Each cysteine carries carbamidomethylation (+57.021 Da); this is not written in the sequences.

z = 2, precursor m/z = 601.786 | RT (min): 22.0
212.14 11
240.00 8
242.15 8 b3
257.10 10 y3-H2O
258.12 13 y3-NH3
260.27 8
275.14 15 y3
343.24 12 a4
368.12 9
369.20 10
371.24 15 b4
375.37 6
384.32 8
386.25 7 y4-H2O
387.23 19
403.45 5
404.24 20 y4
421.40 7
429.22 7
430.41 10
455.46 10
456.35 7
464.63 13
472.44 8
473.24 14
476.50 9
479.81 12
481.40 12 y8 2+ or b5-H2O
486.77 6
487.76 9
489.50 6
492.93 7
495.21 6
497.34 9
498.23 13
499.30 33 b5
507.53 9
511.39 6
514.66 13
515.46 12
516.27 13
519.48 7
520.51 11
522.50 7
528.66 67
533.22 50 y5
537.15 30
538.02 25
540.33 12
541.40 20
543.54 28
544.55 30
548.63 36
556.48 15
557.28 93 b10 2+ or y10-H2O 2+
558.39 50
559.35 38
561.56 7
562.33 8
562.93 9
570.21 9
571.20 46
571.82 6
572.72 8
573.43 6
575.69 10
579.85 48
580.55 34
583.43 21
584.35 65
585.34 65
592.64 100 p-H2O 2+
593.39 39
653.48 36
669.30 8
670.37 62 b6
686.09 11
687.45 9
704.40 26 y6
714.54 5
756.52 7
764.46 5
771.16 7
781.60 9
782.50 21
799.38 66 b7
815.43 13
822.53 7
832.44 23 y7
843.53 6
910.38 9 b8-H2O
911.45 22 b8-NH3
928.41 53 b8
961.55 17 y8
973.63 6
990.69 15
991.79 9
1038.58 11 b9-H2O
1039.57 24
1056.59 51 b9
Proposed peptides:
* AVAEQK[Carbamyl]EEQGA - 90%
Chemical formula: C48H79N15O21
Monoisotopic mass: 1201.5575 Da
Explained intensity: 37%
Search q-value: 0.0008
From protein: Large ribosomal subunit protein uL10 (rplJ, P42923)
Location: 156-166
Organism: Bacillus subtilis
Order not shown by the fragments: A1-A3, G10-A11

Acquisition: The sample was sourced from Bacillus subtilis subsp. subtilis str. 168. Conditions of this sample: strain: 168 trp+; material: cells; extract: Lys-C digest; method: LTQ Orbitrap Elite, CID. The peptide ions were fragmented by CID. MS2 resolution: low (0.5 m/z tolerance).